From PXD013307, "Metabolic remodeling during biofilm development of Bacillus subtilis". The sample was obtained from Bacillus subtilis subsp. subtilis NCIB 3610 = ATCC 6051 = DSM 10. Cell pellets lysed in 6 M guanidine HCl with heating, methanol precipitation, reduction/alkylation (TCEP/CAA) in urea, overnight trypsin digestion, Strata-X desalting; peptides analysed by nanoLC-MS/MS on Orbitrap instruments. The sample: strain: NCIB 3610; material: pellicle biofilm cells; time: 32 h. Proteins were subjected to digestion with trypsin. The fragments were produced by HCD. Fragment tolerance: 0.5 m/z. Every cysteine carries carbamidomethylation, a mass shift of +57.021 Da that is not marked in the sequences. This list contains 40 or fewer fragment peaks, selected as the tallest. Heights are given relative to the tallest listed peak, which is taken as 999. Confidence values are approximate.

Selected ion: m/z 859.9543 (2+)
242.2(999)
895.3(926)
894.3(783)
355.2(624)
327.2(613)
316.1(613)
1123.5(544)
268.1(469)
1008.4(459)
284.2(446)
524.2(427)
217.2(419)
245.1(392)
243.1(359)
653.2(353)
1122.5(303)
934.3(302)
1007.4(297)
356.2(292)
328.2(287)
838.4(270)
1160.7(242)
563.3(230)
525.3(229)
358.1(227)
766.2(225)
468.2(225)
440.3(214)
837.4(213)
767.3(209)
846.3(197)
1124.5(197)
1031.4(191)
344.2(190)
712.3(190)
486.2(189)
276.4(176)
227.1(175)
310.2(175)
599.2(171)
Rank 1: AIGLLEDLGAIEYADR (very high, 99%)
Mods: none; Precursor error: +3.1 ppm; Explained intensity: 40%; Backbone bonds with an ion: 10 of 15; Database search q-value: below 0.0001; Protein's organism: Bacillus subtilis; Measured neutral mass: 1717.894 Da
Ions assigned:
242.2 → b3
327.2 → a4
344.2 → y3-NH3
355.2 → b4
440.3 → a5
468.2 → b5
524.2 → y4
653.2 → y5
712.3 → b7
766.2 → y6
837.4 → y7
894.3 → y8
1007.4 → y9
1122.5 → y10